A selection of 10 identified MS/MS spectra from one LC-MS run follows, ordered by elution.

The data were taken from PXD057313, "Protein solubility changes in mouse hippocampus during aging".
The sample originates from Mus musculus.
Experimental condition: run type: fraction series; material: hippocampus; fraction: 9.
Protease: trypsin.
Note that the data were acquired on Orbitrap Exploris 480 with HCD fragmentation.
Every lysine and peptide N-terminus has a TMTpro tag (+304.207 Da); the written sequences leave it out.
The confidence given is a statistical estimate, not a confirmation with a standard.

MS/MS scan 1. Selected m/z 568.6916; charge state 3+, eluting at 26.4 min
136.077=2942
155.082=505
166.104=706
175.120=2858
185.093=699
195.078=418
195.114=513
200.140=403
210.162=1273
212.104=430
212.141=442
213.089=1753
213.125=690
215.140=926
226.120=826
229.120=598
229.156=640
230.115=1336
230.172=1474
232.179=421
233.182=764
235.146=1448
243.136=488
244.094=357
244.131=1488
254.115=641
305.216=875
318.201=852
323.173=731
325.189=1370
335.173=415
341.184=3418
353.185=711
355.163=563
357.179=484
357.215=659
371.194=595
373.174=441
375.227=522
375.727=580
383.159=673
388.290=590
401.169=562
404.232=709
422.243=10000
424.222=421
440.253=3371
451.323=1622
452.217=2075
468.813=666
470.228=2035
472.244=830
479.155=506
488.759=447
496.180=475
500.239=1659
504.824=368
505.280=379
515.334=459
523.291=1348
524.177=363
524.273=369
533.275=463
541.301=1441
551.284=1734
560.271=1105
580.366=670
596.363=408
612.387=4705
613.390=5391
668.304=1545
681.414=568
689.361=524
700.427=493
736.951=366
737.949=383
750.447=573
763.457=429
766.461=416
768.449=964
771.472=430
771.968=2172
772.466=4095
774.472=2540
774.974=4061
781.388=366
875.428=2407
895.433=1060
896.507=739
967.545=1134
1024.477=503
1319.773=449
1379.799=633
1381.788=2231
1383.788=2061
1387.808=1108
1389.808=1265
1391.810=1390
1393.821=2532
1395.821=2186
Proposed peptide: KAQSTEK (prob. 90%)
Mods: only the fixed ones
Elemental formula: C56[13C]21H133N13[15N]6O22
Monoisotopic mass: 1703.0399 Da
Mass error: +7.6 ppm
Matched intensity: 6%
Bonds covered: 6 of 6
Species: Mus musculus
Order taken from the database: none
Interpreted peaks: 451.323 -> y1, 967.545 -> y6, 768.449 -> y4, 305.216 -> intact tag, 896.507 -> y5, 580.366 -> y2, 468.813 -> b3^2+, 681.414 -> y3

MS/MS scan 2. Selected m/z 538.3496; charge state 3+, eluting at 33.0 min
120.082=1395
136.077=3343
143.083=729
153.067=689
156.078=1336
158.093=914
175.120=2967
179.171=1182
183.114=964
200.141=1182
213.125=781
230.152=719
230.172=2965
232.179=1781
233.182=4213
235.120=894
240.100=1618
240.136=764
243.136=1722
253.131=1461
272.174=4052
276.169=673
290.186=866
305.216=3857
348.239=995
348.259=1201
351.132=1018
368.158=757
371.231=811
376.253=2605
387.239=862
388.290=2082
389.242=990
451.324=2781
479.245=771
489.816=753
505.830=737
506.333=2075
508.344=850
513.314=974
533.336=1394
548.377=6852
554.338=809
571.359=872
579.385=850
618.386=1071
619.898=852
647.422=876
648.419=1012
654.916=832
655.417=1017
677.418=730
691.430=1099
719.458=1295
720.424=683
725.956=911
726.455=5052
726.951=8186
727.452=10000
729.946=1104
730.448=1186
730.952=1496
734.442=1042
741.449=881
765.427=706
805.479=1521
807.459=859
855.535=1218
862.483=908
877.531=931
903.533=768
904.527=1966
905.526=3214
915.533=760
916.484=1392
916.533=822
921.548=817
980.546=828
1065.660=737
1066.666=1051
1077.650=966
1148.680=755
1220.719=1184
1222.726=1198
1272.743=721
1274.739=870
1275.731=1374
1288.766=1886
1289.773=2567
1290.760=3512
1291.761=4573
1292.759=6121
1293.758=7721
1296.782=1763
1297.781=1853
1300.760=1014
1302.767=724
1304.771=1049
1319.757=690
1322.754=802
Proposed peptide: AKAGEPK (prob. 90%)
Mods: only the fixed ones
Elemental formula: C54[13C]21H128N12[15N]6O19
Monoisotopic mass: 1612.0130 Da
Mass error: +8.7 ppm
Matched intensity: 13%
Bonds covered: 6 of 6
Species: Mus musculus
Order taken from the database: none
Interpreted peaks: 548.377 -> y2, 305.216 -> intact tag, 451.324 -> y1, 376.253 -> b1, 805.479 -> y5, 533.336 -> b5^2+, 348.259 -> a1, 734.442 -> y4, 1065.660 -> b5, 677.418 -> y3

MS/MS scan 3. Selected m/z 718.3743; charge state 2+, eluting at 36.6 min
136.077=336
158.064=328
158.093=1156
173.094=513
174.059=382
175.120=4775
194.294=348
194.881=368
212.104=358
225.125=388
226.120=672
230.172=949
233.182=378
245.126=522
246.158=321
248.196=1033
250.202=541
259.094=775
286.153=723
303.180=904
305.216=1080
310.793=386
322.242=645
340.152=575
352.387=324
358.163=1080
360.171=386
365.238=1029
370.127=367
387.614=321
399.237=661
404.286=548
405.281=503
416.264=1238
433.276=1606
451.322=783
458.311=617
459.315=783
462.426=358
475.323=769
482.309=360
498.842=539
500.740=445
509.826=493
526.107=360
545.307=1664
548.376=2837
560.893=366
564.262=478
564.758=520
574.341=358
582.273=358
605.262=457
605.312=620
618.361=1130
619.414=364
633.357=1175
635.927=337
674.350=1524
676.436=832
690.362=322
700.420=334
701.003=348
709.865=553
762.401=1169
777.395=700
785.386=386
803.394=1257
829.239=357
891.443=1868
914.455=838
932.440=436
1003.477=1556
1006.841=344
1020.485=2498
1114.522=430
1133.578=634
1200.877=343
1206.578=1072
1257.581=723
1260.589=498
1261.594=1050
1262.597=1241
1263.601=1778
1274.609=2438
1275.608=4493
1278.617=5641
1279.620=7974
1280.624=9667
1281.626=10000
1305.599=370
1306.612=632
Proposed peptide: QAEEEELQR (prob. 99%)
Mods: only the fixed ones
Elemental formula: C53[13C]7H99N15[15N]2O23
Monoisotopic mass: 1434.7275 Da
Mass error: +4.5 ppm
Matched intensity: 26%
Bonds covered: 8 of 8
Species: Mus musculus
Order taken from the database: none
Interpreted peaks: 175.120 -> y1, 1020.485 -> b6, 891.443 -> b5, 545.307 -> y4, 433.276 -> b1, 1003.477 -> y8, 674.350 -> y5, 803.394 -> y6, 416.264 -> y3, 633.357 -> b3, 762.401 -> b4, 158.093 -> y1-NH3, 305.216 -> intact tag, 303.180 -> y2, 286.153 -> y2-NH3, 399.237 -> y3-NH3, 1133.578 -> b7, 709.865 -> precursor-NH3^2+, 405.281 -> a1, 932.440 -> y7, 785.386 -> y6-H2O

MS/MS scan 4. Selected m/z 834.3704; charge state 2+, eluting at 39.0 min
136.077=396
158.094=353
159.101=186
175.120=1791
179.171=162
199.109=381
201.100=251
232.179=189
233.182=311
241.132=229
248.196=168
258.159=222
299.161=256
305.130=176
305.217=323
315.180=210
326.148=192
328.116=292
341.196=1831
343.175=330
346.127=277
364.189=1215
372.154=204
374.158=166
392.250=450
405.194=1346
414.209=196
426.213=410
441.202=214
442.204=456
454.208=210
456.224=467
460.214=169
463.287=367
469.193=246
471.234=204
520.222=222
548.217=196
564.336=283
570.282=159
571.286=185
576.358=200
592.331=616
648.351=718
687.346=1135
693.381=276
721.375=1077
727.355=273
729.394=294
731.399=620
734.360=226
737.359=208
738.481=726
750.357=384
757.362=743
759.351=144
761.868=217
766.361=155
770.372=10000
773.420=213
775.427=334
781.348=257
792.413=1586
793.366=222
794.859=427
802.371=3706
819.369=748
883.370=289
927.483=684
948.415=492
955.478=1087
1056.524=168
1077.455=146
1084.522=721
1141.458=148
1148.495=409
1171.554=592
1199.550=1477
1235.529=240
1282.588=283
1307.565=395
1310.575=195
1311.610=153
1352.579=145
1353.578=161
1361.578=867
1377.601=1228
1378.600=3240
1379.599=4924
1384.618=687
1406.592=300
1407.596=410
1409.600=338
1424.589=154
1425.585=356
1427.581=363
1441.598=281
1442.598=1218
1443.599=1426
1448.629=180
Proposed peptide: SAEEAYEDM(ox)M(ox)R (prob. 99%)
Mods: oxidation on M9 and oxidation on M10
Elemental formula: C61[13C]7H107N15[15N]2O27S2
Monoisotopic mass: 1666.7139 Da
Mass error: +7.4 ppm
Matched intensity: 29%
Bonds covered: 9 of 10
Species: Mus musculus
Order taken from the database: none
Interpreted peaks: 802.371 -> precursor-CH4SO^2+, 175.120 -> y1, 792.413 -> b5, 1199.550 -> b8, 405.194 -> y3-CH4SO, 955.478 -> b6, 721.375 -> b4, 1084.522 -> b7, 927.483 -> a6, 592.331 -> b3, 1171.554 -> a8, 392.250 -> b1, 136.077 -> imm. Y, 463.287 -> b2, 158.094 -> y1-NH3, 305.217 -> intact tag, 883.370 -> y7-CH4SO, 564.336 -> a3, 1282.588 -> b9-CH4SO, 693.381 -> a4, 469.193 -> y3, 258.159 -> y2-CH4SO, 520.222 -> y4-CH4SO, 305.130 -> y2-NH3, 1056.524 -> a7, 1141.458 -> y9-CH4SO

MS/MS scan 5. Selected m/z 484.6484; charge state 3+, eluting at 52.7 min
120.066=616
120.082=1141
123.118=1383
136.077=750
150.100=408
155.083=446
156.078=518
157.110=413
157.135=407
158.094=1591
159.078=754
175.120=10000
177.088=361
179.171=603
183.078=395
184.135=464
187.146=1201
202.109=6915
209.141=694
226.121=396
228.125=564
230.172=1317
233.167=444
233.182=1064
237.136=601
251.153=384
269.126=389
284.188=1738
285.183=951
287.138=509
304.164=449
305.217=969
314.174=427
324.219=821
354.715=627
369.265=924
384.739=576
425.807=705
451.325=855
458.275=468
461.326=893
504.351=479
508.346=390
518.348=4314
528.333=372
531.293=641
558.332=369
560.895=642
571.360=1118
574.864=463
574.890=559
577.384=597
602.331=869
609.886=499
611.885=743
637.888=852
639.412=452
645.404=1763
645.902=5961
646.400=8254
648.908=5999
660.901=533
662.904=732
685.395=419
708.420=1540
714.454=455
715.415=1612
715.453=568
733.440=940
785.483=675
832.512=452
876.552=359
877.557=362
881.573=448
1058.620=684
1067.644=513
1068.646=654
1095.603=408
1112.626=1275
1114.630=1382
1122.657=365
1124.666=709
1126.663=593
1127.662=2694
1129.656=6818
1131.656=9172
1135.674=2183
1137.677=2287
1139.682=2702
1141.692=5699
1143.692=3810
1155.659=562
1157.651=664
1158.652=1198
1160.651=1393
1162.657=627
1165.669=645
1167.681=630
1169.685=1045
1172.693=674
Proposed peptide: KIANIER (prob. 98%)
Mods: only the fixed ones
Elemental formula: C52[13C]14H116N14[15N]4O17
Monoisotopic mass: 1450.9117 Da
Mass error: +8.0 ppm
Matched intensity: 18%
Bonds covered: 6 of 6
Species: Mus musculus
Order taken from the database: none
Interpreted peaks: 175.120 -> y1, 518.348 -> b4^2+, 715.415 -> y6, 158.094 -> y1-NH3, 305.217 -> intact tag, 369.265 -> b1^2+, 461.326 -> b3^2+, 602.331 -> y5, 425.807 -> b2^2+, 531.293 -> y4, 574.890 -> b5^2+, 287.138 -> y2-NH3, 639.412 -> b6^2+, 304.164 -> y2, 157.110 -> y1-H2O

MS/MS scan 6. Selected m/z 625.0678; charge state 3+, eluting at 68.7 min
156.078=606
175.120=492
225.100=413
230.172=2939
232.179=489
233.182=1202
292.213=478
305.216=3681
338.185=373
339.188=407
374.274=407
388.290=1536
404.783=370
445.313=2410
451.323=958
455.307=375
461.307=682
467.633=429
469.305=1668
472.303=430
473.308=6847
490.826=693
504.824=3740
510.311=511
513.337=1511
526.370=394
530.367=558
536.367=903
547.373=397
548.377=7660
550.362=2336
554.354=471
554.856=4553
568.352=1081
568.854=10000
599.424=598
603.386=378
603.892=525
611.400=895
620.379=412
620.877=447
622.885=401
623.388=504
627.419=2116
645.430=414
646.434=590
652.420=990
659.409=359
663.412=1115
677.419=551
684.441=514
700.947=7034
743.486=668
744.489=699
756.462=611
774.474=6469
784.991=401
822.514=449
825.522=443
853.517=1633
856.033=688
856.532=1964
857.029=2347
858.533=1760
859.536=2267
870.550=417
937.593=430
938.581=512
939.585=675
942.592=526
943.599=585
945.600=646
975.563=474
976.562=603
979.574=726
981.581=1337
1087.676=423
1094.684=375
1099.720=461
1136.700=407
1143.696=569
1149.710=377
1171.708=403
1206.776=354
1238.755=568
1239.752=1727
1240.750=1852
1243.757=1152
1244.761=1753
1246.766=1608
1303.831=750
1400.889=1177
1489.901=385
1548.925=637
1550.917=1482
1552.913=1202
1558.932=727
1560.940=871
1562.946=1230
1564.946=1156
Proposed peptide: PAPPKPEPK (prob. 90%); else AKPPPEPPK (prob. 5%)
Different peptides fit this precursor.
Mods: only the fixed ones
Elemental formula: C69[13C]21H148N14[15N]6O21
Monoisotopic mass: 1872.1655 Da
Mass error: +8.6 ppm
Matched intensity: 38%
Bonds covered: 7 of 8
Order taken from the database: P1-A2
Interpreted peaks, assuming the first: 548.377 -> y2, 700.947 -> y7^2+, 473.308 -> b2, 774.474 -> y4, 305.216 -> intact tag, 445.313 -> a2, 550.362 -> b5^2+, 627.419 -> internal-PPK, 853.517 -> internal-PPKPE, 1400.889 -> y7, 663.412 -> b7^2+, 652.420 -> y6^2+, 451.323 -> y1, 1303.831 -> y6, 756.462 -> y4-H2O, 530.367 -> y2-H2O, 677.419 -> y3, 603.892 -> y5^2+, 1099.720 -> b5, 467.633 -> y7^3+, 374.274 -> a1, 659.409 -> y3-H2O, 1206.776 -> y5

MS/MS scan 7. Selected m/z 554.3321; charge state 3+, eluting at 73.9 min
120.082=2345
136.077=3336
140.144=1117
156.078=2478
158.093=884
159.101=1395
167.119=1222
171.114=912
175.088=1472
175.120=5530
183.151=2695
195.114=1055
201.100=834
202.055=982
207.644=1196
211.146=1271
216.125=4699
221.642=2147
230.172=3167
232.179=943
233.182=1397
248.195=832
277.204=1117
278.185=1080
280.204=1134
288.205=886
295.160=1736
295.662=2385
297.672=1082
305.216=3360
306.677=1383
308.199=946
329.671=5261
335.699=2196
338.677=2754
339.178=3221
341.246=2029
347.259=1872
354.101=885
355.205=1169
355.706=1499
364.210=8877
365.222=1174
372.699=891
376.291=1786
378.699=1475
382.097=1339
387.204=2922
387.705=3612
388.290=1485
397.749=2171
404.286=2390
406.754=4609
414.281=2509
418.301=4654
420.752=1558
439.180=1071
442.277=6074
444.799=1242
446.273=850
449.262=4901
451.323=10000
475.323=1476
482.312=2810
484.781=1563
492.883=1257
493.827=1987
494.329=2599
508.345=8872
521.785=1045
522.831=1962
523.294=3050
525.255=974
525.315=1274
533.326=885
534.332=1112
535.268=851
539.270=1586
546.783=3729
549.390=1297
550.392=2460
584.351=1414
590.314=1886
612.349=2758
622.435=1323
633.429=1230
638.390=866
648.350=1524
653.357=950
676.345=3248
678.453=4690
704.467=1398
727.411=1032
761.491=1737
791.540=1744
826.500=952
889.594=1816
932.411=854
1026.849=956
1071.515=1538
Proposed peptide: HM(ox)SPPLGLGK (prob. 99%)
Mods: oxidation on M2
Elemental formula: C62[13C]14H127N15[15N]4O19S
Monoisotopic mass: 1659.9627 Da
Mass error: +7.1 ppm
Matched intensity: 30%
Bonds covered: 8 of 9
Order taken from the database: G7-L8
Interpreted peaks: 451.323 -> y1, 508.345 -> y2, 442.277 -> b1, 329.671 -> b3-H2O^2+, 678.453 -> y4, 305.216 -> intact tag, 676.345 -> b3, 387.204 -> b4^2+, 612.349 -> b3-CH4SO, 338.677 -> b3^2+, 414.281 -> a1, 221.642 -> b1^2+, 791.540 -> y5, 295.160 -> b2^2+, 648.350 -> a3, 525.315 -> b2-CH4SO, 444.799 -> y6^2+, 365.222 -> internal-PPLG, 308.199 -> internal-PPL

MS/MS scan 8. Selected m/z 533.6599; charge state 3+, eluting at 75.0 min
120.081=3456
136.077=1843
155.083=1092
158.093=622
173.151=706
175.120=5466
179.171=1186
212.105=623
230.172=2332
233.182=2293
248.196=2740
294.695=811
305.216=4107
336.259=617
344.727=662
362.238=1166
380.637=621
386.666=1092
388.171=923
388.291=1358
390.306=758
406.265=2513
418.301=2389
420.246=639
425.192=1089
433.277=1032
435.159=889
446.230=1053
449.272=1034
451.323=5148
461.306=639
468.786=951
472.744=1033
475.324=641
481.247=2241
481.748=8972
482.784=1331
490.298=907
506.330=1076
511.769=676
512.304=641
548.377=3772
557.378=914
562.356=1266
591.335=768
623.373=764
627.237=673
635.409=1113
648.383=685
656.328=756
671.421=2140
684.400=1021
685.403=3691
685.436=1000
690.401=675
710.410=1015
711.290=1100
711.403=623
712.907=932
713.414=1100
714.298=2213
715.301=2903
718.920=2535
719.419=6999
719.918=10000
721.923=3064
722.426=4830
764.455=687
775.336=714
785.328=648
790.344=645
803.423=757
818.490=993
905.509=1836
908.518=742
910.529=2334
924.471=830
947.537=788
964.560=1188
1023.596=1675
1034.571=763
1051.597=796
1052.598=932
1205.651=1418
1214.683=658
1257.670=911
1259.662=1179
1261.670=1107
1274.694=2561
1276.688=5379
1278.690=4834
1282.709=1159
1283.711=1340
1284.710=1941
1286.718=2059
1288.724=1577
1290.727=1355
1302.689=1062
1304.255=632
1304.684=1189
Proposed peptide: IRNFESPK (prob. 99%)
Mods: only the fixed ones
Elemental formula: C60[13C]14H121N15[15N]4O19
Monoisotopic mass: 1597.9437 Da
Mass error: +8.8 ppm
Matched intensity: 20%
Bonds covered: 6 of 7
Species: Mus musculus
Order taken from the database: R2-N3
Interpreted peaks: 451.323 -> y1, 305.216 -> intact tag, 548.377 -> y2, 120.081 -> imm. F, 418.301 -> b1, 671.421 -> b3-NH3, 1023.596 -> a6, 482.784 -> b5^2+, 964.560 -> b5, 635.409 -> y3, 818.490 -> b4-NH3, 1052.598 -> b6 M+1, 557.378 -> b2-NH3, 1051.597 -> b6, 947.537 -> b5-NH3, 591.335 -> y7^2+, 1034.571 -> b6-NH3, 390.306 -> a1, 764.455 -> y4, 344.727 -> b3^2+

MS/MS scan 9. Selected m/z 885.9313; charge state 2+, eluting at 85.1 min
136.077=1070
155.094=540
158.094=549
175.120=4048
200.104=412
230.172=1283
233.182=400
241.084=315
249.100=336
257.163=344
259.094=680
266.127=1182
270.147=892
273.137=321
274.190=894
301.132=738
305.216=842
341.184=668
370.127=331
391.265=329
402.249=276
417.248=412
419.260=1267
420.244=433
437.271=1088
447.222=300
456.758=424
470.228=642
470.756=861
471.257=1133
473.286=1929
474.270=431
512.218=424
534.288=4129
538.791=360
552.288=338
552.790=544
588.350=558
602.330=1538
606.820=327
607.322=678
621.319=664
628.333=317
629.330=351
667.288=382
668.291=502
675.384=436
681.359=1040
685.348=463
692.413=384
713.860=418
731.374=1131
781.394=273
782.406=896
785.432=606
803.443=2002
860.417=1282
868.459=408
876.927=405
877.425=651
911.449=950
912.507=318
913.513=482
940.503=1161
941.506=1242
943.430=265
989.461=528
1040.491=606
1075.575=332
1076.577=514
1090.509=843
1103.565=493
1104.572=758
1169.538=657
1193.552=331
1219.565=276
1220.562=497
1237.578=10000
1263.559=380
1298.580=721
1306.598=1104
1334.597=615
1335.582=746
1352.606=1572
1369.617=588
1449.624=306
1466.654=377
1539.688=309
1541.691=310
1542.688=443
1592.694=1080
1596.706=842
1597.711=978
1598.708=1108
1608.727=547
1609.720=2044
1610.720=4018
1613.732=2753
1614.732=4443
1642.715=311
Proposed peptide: NDFTEEEEAQVR (prob. 99%)
Mods: only the fixed ones
Elemental formula: C68[13C]7H116N18[15N]2O29
Monoisotopic mass: 1769.8393 Da
Mass error: +5.0 ppm
Matched intensity: 45%
Bonds covered: 11 of 11
Species: Mus musculus
Order taken from the database: none
Interpreted peaks: 1237.578 -> y10, 534.288 -> b2, 175.120 -> y1, 473.286 -> y4, 1352.606 -> y11, 602.330 -> y5, 860.417 -> y7, 419.260 -> b1, 731.374 -> y6, 681.359 -> b3, 911.449 -> b5, 782.406 -> b4, 274.190 -> y2, 1090.509 -> y9, 305.216 -> intact tag, 1335.582 -> y11-NH3, 1298.580 -> b8, 259.094 -> internal-EE, 1169.538 -> b7, 877.425 -> precursor-NH3^2+, 1334.597 -> y11-H2O, 1040.491 -> b6, 1369.617 -> b9, 158.094 -> y1-NH3, 989.461 -> y8, 668.291 -> y11-NH3^2+, 1220.562 -> y10-NH3, 200.104 -> internal-AQ, 876.927 -> precursor-H2O^2+, 257.163 -> y2-NH3, 391.265 -> a1, 241.084 -> internal-EE-H2O, 1219.565 -> y10-H2O, 402.249 -> y3

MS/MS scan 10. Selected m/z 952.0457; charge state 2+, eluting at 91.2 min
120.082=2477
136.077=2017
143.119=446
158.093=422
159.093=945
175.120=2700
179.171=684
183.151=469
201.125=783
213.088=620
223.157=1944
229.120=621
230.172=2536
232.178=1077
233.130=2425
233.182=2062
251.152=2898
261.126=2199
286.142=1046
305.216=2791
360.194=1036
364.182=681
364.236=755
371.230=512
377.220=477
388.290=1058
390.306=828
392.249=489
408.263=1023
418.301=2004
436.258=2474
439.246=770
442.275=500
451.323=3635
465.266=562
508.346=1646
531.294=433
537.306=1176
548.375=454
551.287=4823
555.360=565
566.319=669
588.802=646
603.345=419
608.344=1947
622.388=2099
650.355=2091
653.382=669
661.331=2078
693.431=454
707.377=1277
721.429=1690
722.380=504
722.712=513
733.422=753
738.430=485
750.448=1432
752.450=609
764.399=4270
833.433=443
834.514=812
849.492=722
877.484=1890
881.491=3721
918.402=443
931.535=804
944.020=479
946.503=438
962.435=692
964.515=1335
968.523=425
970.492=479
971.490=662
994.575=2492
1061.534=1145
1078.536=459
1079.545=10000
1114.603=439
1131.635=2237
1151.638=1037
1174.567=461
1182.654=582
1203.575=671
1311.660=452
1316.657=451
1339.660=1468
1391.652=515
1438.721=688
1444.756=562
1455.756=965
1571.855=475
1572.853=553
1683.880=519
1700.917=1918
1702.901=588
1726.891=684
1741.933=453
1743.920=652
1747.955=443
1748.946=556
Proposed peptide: MTAILTTDVSDK (prob. 90%)
Mods: only the fixed ones
Elemental formula: C70[13C]14H145N15[15N]4O27S
Monoisotopic mass: 1902.0629 Da
Mass error: +7.3 ppm
Matched intensity: 16%
Bonds covered: 9 of 11
Species: Mus musculus
Order taken from the database: T7-D8, S10-D11
Interpreted peaks: 451.323 -> y1, 305.216 -> intact tag, 436.258 -> b1, 608.344 -> b3, 721.429 -> b4, 537.306 -> b2, 1151.638 -> b8, 408.263 -> a1, 834.514 -> b5, 653.382 -> y3, 752.450 -> y4, 1182.654 -> y8, 693.431 -> a4, 968.523 -> y6